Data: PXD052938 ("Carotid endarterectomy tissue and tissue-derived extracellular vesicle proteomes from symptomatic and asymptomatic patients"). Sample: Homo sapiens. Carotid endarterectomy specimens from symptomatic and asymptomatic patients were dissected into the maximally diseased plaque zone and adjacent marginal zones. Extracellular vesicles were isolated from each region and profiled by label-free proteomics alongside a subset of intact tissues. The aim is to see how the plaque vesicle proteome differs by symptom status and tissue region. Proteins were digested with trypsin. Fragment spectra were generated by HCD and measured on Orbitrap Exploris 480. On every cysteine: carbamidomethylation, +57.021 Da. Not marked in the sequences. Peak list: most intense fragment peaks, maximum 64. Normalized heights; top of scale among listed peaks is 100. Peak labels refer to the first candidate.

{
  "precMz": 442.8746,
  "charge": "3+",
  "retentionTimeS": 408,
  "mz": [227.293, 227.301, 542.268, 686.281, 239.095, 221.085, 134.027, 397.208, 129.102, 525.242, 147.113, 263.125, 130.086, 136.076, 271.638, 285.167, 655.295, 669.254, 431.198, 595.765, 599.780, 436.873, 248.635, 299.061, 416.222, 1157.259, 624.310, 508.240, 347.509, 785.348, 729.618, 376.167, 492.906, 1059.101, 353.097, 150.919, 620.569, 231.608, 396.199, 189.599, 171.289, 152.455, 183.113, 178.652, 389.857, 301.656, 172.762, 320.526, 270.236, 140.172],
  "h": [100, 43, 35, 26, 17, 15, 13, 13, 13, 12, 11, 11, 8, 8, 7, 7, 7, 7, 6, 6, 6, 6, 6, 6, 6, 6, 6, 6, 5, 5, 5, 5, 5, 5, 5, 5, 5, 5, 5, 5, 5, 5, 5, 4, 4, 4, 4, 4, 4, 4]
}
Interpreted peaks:
y1-18 129.10
y1-17 130.09
imm. Y 136.08
y1 147.11
b4-17^2 263.13
b4^2 271.64
b2 285.17
b3-17 396.20
y3 397.21
precursor-18^3 436.87
y4-18 508.24
b4-17 525.24
b4 542.27
y9^2 599.78
b5-17 624.31
y5-17 669.25
y5 686.28
y6 785.35
Candidate: QRQEVCQ[Deamidated]SYK
Confidence: high
Molecular formula: C54H87N17O20S
Mass error: -1.1 ppm
Matched intensity: 37%
Bonds covered: 6 of 9
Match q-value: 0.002
Source protein: Annexin A6 (ANXA6, P08133)
Species: Homo sapiens
Precursor neutral mass: 1325.602 Da
Order not fixed by the main ion series: Q3-E4, C6-Q7, S8-Y9